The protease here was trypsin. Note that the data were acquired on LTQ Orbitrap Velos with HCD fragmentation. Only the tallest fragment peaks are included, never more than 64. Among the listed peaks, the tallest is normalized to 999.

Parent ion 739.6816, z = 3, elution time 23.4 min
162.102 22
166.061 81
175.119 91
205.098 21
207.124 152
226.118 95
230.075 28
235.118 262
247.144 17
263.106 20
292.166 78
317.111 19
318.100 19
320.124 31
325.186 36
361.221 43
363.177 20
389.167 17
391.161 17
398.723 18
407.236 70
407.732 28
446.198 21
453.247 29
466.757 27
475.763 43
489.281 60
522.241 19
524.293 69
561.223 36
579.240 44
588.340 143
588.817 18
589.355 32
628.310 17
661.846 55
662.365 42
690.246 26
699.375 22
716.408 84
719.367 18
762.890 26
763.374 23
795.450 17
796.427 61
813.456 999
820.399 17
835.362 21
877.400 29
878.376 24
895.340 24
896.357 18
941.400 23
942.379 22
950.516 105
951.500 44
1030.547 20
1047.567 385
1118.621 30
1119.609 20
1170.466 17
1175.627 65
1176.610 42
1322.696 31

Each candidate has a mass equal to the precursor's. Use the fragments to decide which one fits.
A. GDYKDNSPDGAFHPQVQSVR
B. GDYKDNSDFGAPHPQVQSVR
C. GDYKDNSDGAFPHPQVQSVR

The answer is GDYKDNSDFGAPHPQVQSVR, option B.

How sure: 99%
Peaks accounted for:
  175.119 y1
  361.221 y3
  489.281 y4
  588.340 y5
  716.408 y6
  813.456 y7
  407.236 y7++
  950.516 y8
  475.763 y8++
  1047.567 y9
  524.293 y9++
  1118.621 y10
  1175.627 y11
  1322.696 y12
  661.846 y12++
  719.367 y13++
  762.890 y14++
  877.400 y16++
  579.240 b5
  895.340 b8
  1170.466 b11
  699.375 y6-NH3
  795.450 y7-H2O
  796.427 y7-NH3
  398.723 y7-NH3++
  466.757 y8-H2O++
  1030.547 y9-NH3
  446.198 b4-H2O
  561.223 b5-H2O
  205.098 internal-FG
  207.124 internal-PH-CO
  226.118 internal-PQ
  230.075 internal-DN
  235.118 internal-PH
  292.166 internal-YK
  317.111 internal-DNS
  320.124 internal-DFG
  325.186 internal-PQV
  363.177 internal-HPQ
  391.161 internal-DFGA
  453.247 internal-PQVQ